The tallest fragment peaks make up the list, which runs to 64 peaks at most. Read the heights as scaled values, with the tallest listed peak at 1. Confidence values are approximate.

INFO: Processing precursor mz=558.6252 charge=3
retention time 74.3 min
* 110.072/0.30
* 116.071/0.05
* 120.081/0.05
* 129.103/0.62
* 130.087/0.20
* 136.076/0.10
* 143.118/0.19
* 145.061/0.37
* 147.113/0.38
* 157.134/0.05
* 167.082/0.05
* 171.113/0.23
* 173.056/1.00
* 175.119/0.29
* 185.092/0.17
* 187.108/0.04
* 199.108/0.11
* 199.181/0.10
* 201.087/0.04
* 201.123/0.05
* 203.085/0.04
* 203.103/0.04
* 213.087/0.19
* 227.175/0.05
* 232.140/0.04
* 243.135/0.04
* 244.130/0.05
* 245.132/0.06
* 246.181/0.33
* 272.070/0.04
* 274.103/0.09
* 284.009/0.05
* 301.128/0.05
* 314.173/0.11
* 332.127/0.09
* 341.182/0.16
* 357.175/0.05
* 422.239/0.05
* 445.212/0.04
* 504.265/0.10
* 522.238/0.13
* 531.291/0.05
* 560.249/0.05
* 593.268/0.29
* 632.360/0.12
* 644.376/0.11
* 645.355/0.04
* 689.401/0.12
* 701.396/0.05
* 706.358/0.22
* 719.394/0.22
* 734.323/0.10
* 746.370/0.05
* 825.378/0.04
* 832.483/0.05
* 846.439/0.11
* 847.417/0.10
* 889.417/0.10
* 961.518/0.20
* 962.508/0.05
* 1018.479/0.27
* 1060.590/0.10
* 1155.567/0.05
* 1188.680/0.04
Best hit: [Carbamyl]-ETPDKVELSKEEVK (confident)
Monoisotopic mass: 1672.8519 Da
Mass error: +1.1 ppm
Intensity explained: 46%
Cleavages seen: 11 of 13
Source protein: Periodic tryptophan protein 1 homolog (PWP1, Q13610)
Protein's organism: Homo sapiens
Neutral mass: 1672.854 Da
Order not shown by the fragments: P3-D4
Assignments: 129.103 y1-18, 130.087 y1-17, 145.061 a1, 147.113 y1, 173.056 b1, 246.181 y2, 274.103 b2, 341.182 internal PDK, 357.175 b6^2, 504.265 y4, 632.360 y5, 719.394 y6, 832.483 y7, 961.518 y8, 1060.590 y9, 1188.680 y10

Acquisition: The sample derives from Homo sapiens. Recorded for this sample: strain: HEK293T; material: cells; method: Q Exactive, data-dependent MS/MS. Digested with trypsin. Fragmentation technique: HCD.